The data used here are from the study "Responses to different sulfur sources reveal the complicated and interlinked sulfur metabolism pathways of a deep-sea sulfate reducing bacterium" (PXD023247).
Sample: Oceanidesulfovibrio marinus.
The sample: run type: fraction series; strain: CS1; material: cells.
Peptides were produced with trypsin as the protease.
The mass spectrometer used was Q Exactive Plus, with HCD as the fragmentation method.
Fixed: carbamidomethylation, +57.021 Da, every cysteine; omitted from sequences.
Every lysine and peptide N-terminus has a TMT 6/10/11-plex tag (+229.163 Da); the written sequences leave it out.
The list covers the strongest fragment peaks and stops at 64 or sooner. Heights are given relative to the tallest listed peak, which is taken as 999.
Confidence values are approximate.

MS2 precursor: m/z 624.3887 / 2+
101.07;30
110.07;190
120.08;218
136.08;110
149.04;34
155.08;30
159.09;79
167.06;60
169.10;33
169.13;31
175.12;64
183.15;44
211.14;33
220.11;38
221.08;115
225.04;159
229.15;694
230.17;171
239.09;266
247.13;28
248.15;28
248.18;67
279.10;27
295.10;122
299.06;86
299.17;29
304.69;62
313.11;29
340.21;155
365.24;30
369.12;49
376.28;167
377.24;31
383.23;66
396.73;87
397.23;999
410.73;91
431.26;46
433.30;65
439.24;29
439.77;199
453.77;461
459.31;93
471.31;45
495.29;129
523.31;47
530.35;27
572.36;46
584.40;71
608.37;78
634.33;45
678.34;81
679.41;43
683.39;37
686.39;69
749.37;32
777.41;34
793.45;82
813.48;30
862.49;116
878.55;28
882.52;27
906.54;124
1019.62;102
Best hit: GAHIANLLPL
Posterior probability: 99%
Molecular formula: C55[13C]4H99N14[15N]O14; Mass error: +2.2 ppm; Matched intensity: 49%; Bonds covered: 6 of 9; Species: Oceanidesulfovibrio marinus; Order taken from the database: G1-H3, P9-L10
Peak annotations: 110.07 imm H, 211.14 y2-H2O, 229.15 y2, 230.17 cleaved tag, 299.17 int IAN, 340.21 b5++, 397.23 b6++, 453.77 b7++, 495.29 b3, 608.37 b4, 679.41 b5, 793.45 b6, 906.54 b7, 1019.62 b8